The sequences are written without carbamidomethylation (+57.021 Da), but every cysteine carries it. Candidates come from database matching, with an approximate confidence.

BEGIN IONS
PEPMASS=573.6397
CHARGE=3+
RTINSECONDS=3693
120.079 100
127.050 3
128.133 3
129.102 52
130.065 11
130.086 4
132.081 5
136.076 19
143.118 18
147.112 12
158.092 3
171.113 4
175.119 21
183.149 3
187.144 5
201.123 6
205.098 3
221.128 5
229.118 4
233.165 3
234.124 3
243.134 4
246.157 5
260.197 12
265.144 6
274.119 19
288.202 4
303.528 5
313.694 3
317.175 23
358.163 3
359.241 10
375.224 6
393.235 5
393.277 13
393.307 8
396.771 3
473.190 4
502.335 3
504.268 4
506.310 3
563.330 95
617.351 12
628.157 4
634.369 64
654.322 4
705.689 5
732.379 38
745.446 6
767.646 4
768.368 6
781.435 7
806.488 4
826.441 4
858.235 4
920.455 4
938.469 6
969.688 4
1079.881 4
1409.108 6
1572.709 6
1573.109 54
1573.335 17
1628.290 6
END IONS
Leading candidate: AVKYTGFGNFAGFLAR (almost certain, 99%)
PTMs: none; Chemical formula: C82H119N21O20; Mass error: +1.9 ppm; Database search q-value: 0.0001; Protein match: Synembryn, putative (C4Q4S4); Taxon: Schistosoma mansoni; Order not shown by the fragments: A1-V2, K3-N9, A11-G12
Interpreted peaks: y1 +R at 175.119 | y2 +A at 246.157 | y3 +L at 359.241 | y4 +F at 506.310 | y6 +AG at 634.369 | y7 +F at 781.435 | b2 +AV at 171.113 | b9 at 938.469 | y1-NH3 at 158.092 | a2 at 143.118 | internal GF at 205.098 | imm F at 120.079 | imm Y at 136.076

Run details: The sample material stems from Schistosoma mansoni. Adult worms perfused from mice at 45 days, fixed in RNAlater, microdissected; sonicated, RapiGest denaturation, reduction/alkylation, trypsin digestion; nano-LC-MS/MS DDA on Q Exactive HF, Orbitrap Fusion (CID/HCD) or Q Exactive (geLC). Conditions of this sample: material: esophageal fragment; time: adult, 45 days after mouse infection. Protease used: trypsin.